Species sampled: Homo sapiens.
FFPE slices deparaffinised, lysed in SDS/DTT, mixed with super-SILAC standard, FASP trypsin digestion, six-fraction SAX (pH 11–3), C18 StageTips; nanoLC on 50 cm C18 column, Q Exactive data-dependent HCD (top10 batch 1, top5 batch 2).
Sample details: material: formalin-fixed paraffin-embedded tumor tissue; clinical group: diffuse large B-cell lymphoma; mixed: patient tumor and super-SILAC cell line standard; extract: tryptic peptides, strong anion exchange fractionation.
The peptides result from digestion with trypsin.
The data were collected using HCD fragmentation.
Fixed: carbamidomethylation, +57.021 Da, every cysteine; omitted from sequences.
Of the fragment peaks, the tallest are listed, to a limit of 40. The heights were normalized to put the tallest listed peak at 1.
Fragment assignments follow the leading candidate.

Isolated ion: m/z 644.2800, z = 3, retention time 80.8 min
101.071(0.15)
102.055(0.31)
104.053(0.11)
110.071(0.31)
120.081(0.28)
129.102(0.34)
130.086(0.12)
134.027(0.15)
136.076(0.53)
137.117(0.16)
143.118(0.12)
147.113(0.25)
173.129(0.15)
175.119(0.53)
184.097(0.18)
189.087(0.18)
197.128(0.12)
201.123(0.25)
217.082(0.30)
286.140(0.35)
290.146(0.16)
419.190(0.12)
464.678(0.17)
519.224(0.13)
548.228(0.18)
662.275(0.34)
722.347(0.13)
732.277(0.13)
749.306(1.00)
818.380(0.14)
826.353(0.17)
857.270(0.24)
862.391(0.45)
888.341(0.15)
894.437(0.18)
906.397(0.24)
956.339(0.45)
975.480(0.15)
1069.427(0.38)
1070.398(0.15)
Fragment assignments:
175.12 y1
290.15 y2
419.19 y3
548.23 y4
662.28 y5
749.31 y6
862.39 y7
975.48 y8
857.27 b7
956.34 b8
1069.43 b9
732.28 y6-NH3
173.13 LS-CO internal
201.12 LS internal
102.06 immonium E
110.07 immonium H
Proposed peptide: CGQ[+0.9840]EEHDVLLSNEEDR, probability 95%
Chemical formula: C76H119N23O34S
Backbone bonds with an ion: 9 of 15
Organism: Homo sapiens